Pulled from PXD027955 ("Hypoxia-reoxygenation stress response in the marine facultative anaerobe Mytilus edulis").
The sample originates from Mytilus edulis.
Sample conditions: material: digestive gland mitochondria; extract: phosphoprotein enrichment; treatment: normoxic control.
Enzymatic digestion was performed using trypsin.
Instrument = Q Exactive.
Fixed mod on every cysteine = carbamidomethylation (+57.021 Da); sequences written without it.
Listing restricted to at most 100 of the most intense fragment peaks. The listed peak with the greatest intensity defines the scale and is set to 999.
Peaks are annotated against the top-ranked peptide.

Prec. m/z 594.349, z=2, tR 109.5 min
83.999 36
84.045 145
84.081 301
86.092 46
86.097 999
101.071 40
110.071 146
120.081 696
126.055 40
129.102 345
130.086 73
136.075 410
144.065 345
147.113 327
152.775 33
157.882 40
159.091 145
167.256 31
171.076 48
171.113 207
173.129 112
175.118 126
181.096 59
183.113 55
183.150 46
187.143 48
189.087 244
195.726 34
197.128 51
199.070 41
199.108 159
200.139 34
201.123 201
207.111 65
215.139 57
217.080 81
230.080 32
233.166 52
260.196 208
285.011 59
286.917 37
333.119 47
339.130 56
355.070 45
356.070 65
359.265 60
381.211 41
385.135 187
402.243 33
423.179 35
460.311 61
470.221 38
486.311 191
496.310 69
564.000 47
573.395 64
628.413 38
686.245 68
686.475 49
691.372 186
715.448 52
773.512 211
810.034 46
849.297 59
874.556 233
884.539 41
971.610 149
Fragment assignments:
| m/z | ion |
|---|---|
| 86.097 | imm L/I |
| 129.102 | y1-H2O |
| 147.113 | y1 |
| 84.081 | imm K-NH3 |
| 189.087 | a2 |
| 874.556 | y8 |
| 773.512 | y7 |
| 260.196 | y2 |
| 486.311 | y9 2+ |
| 971.610 | y9 |
| 217.080 | b2 |
| 130.086 | y1-NH3 |
| 573.395 | y5 |
| 460.311 | y4 |
| 359.265 | y3 |
| 686.475 | y6 |
| 199.070 | b2-H2O |
Potential peptides:
  DTPTSLLTVLK (very strong, 99%)
Modifications: none; Calculated mass: 1186.6809 Da; Intensity explained: 43%; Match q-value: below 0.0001; Protein: Gephyrin (MEDL_69164, A0A8S3VL79); Species: Mytilus edulis; Precursor neutral mass: 1186.683 Da